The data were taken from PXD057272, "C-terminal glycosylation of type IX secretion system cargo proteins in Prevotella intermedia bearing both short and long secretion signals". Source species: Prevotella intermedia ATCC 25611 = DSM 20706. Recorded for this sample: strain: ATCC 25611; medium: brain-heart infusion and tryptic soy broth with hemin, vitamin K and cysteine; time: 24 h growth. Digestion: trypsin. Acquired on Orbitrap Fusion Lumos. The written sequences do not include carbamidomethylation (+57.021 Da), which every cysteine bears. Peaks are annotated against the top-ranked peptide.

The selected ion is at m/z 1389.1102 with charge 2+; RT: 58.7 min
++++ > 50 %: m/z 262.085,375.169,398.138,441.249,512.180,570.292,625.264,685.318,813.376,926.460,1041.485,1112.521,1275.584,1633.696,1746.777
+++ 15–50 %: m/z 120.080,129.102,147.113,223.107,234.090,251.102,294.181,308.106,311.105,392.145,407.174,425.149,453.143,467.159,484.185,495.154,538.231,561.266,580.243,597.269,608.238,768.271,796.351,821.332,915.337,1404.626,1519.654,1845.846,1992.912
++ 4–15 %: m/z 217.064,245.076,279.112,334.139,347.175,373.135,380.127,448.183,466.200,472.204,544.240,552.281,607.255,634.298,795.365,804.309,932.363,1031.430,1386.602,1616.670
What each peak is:
120.08  imm. F
129.10  y1-H2O
147.11  y1
223.11  a2
234.09  internal-M[Oxidation]N-CO
245.08  internal-DE
251.10  b2
262.09  internal-M[Oxidation]N
294.18  y2
308.11  internal-CF
311.11  internal-YM[Oxidation]
334.14  b3-CH4SO
373.14  internal-QDE
375.17  internal-M[Oxidation]NI
380.13  b3-H2O
392.15  internal-DEF
398.14  b3
407.17  internal-CFV
425.15  internal-YM[Oxidation]N
441.25  y3
448.18  b4-CH4SO
472.20  internal-LNDE
484.19  a4
495.15  b4-NH3
512.18  b4
538.23  internal-YM[Oxidation]NI
552.28  y4-H2O
561.27  b5-CH4SO
570.29  y4
597.27  a5
607.26  b5-H2O
608.24  b5-NH3
625.26  b5
685.32  y5
768.27  b6-NH3
795.37  y6-H2O
796.35  y6-NH3
813.38  y6
915.34  b7-NH3
926.46  y7
932.36  b7
1031.43  b8
1041.49  y8
1112.52  y9
1275.58  y10
1404.63  y11
1519.65  y12
1616.67  y13-NH3
1633.70  y13
1746.78  y14
1845.85  y15
1992.91  y16
Ranking:
#1 SYM[Oxidation]NICFVLNDEYADLQDEFFK: 99%
Modified residues: oxidation on M3 | Precursor mass error: +0.8 ppm | Matched intensity: 90% | Bond coverage: 20 of 21 | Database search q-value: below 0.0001 | From protein: Phosphoserine aminotransferase (serC, A0A2D3L5L3) | Protein's organism: Prevotella intermedia | Order taken from the database: S1-Y2